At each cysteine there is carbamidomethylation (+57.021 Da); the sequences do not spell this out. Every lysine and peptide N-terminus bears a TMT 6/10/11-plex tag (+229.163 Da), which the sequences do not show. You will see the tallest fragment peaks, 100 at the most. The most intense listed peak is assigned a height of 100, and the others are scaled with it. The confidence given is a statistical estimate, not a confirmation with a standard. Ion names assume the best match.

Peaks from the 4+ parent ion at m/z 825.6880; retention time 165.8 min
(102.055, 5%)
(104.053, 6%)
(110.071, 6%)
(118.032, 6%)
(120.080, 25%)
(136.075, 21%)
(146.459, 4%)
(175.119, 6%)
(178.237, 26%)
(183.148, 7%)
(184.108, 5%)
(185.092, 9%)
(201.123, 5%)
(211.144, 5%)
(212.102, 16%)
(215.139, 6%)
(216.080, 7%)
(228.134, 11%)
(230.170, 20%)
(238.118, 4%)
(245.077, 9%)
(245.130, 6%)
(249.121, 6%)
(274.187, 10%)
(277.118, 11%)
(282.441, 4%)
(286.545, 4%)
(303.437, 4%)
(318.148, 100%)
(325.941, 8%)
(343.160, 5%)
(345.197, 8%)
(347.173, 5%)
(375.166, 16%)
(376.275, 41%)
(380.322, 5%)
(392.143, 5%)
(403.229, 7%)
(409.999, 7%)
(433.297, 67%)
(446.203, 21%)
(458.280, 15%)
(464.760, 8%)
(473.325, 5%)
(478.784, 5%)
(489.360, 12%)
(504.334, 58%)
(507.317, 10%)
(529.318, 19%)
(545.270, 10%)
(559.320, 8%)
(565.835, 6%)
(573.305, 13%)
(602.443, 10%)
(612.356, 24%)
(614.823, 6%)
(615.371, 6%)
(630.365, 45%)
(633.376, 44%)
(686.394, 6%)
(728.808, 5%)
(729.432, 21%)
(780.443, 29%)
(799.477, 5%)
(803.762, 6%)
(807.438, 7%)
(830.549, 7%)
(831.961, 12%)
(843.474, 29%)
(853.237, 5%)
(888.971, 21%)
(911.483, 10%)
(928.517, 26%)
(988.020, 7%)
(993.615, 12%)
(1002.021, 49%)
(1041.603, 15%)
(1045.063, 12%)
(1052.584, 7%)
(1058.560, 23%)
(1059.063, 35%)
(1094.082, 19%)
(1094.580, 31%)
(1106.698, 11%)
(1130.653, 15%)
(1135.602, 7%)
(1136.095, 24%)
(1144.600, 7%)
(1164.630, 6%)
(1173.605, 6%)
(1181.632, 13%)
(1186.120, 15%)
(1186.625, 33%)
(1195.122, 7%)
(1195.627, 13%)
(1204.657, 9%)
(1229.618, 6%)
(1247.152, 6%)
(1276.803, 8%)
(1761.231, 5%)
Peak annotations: [(102.055, "E immonium"), (104.053, "M immonium"), (120.080, "F immonium"), (136.075, "Y immonium"), (230.170, "tag ion"), (249.121, "internal FE-CO"), (277.118, "internal FE"), (376.275, "y1"), (433.297, "y2"), (458.280, "b2"), (504.334, "y3"), (573.305, "b3"), (615.371, "y4-H2O"), (633.376, "y4"), (686.394, "b4"), (780.443, "y5"), (799.477, "b5"), (888.971, "b13++"), (911.483, "y6"), (928.517, "b6"), (1002.021, "b15++"), (1041.603, "b7"), (1058.560, "b16++"), (1059.063, "b16++ 13C"), (1094.082, "b17++"), (1094.580, "b17++ 13C"), (1135.602, "b18-H2O++"), (1136.095, "b18-NH3++"), (1144.600, "b18++"), (1186.120, "b19-H2O++"), (1186.625, "b19-H2O++ 13C"), (1195.122, "b19++"), (1195.627, "b19++ 13C"), (1204.657, "b8")]
First choice: IDDLLELYMGIRDPELATTMFEAGK - 99%
PTMs: only the fixed ones
Molecular formula: C142[13C]8H241N31[15N]2O45S2
Theoretical neutral mass: 3298.7235 Da
Bonds covered: 18 of 24
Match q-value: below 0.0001
Protein: PDZ domain-containing protein (GIPC2, A0ABI7XIZ9)
Species: Felis catus
Order taken from the database: I1-D2, M9-D13, P14-E15

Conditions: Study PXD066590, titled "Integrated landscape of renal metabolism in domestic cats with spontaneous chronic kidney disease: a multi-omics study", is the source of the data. Taxonomy: Felis catus. Sample details: material: kidney cortex. Proteins were cut into peptides with trypsin. Measurements were performed with Orbitrap Fusion Lumos as the instrument.